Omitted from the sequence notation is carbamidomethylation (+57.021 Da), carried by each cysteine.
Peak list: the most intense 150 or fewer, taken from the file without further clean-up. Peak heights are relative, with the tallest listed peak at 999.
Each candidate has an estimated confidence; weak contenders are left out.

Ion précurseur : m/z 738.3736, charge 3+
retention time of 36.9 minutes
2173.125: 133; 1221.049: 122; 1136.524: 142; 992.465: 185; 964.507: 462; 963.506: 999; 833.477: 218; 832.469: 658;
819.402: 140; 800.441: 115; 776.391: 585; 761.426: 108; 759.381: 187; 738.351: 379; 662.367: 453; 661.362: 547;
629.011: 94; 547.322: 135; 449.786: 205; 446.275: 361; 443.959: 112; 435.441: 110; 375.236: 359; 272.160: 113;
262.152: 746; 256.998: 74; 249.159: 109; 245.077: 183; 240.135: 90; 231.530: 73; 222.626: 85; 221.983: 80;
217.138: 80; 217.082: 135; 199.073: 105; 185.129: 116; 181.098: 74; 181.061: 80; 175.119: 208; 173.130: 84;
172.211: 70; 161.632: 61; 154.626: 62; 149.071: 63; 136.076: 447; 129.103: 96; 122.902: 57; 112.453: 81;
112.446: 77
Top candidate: AQFAKSLAM(+15.99)LGSSEDNTALSR
Conf.: probable, 90%
Modified residues: oxidation on M9; Precursor mass error: +8.8 ppm; Bond coverage: 9 of 20; From protein: Sorting nexin-1 (SNX1, Q13596); Protein positions: 345-365; Protein's organism: Homo sapiens; Observed mass: 2212.099 Da
Peak labels: y1 = 175.119, y2 = 262.152, SLA internal = 272.160, y3 = 375.236, y4 = 446.275, y5 = 547.322, y6 = 661.362, y6 M+1 = 662.367, y7 = 776.391, b8-NH3 = 800.441, y9 = 992.465, y11 = 1136.524

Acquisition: Source organism: Homo sapiens. The peptide ions were fragmented by HCD.